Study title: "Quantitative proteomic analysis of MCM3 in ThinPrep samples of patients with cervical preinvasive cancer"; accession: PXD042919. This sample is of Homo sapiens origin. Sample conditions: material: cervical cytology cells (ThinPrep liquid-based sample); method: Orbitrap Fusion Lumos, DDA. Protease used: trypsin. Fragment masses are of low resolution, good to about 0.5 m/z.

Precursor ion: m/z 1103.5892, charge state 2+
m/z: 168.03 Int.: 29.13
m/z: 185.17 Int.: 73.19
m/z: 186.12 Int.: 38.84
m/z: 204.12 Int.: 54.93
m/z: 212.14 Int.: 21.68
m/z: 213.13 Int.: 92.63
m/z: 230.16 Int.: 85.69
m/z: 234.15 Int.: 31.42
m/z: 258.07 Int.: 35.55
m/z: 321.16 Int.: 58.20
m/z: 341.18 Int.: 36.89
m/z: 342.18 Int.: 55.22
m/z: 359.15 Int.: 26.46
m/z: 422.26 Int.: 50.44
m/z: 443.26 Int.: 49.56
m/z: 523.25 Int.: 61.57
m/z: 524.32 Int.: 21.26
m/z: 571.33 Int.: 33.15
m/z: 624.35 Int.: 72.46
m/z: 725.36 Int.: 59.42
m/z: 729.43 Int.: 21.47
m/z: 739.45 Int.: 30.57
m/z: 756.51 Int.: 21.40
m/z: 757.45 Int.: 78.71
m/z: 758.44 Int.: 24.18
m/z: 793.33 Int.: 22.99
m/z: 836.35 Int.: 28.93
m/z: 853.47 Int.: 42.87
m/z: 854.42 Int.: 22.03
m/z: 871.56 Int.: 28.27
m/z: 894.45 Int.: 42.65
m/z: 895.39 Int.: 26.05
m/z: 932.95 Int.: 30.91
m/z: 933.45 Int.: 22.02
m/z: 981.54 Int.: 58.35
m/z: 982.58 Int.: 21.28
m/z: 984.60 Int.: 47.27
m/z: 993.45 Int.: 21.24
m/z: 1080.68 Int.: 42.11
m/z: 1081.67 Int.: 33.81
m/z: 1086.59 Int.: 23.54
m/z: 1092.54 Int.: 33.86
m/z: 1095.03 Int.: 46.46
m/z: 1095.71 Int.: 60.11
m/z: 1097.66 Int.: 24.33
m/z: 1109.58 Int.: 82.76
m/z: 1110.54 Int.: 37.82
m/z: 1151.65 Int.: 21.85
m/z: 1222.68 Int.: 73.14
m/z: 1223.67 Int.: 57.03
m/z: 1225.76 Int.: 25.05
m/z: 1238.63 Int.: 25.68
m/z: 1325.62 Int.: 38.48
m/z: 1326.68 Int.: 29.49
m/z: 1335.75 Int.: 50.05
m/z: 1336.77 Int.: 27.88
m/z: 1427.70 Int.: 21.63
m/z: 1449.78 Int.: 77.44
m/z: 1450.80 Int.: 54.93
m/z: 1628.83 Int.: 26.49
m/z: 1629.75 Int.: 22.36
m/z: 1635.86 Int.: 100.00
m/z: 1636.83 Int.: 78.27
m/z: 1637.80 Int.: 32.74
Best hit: VLETKWNLLQQQTTTTSSK
Confidence in the match: firm, 99%
Alternatives: none
Mods: none; Calculated monoisotopic mass: 2205.1641 Da; Precursor mass error: -0.1 ppm; Explained intensity: 66%; Bonds covered: 16 of 18; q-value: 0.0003; Protein match: Keratin, type II cytoskeletal 4 (KRT4, P19013); Taxon: Homo sapiens; Measured neutral mass: 2205.164 Da
Explained peaks:
185.17,a_2
213.13,b_2
234.15,y_2
321.16,y_3
342.18,b_3
422.26,y_4
443.26,b_4
523.25,y_5
524.32,y_5 isotope
571.33,b_5
624.35,y_6
725.36,y_7
729.43,a_6
739.45,b_6-H2O
757.45,b_6
758.44,b_6 isotope
836.35,y_8-NH3
853.47,y_8
871.56,b_7
932.95,y_16 2+
981.54,y_9
982.58,y_9 isotope
984.60,b_8
1080.68,b_9-NH3
1081.67,b_9-NH3 isotope
1097.66,b_9
1109.58,y_10
1110.54,y_10 isotope
1222.68,y_11
1223.67,y_11 isotope
1225.76,b_10
1335.75,y_12
1449.78,y_13
1450.80,y_13 isotope
1635.86,y_14
1636.83,y_14 isotope